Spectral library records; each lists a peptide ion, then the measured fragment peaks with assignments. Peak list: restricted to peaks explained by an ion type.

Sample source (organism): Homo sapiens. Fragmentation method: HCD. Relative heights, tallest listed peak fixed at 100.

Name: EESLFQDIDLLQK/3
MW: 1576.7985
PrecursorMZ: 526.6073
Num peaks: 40
120.081 100 immonium F
129.103 31 y1-H2O
130.087 11 y1-NH3
147.113 15 y1
173.129 8 internal SL-CO
183.113 3 internal SL-H2O
201.124 32 internal SL
229.118 24 internal DI
231.098 8 a2
241.083 12 b2-H2O
242.150 10 internal LQ
244.093 11 internal QD
257.162 15 y2-H2O
258.145 24 y2-NH3
259.093 8 b2
275.172 22 y2
276.136 8 internal FQ
328.115 31 b3-H2O
342.202 12 internal IDL
344.145 11 internal DID
346.124 13 b3
388.257 27 y3
391.162 16 internal FQD
431.217 8 a4
441.199 37 b4-H2O
457.230 11 internal DIDL
459.210 24 b4
477.770 4 y8-H2O^2
501.343 25 y4
578.283 4 a5
588.268 12 b5-H2O
599.341 3 y5-NH3
606.277 14 b5
616.368 89 y5
729.454 22 y6
827.458 3 y7-NH3
844.481 48 y7
849.363 10 b7
955.509 12 y8-NH3
972.533 3 y8
Certainty: 99%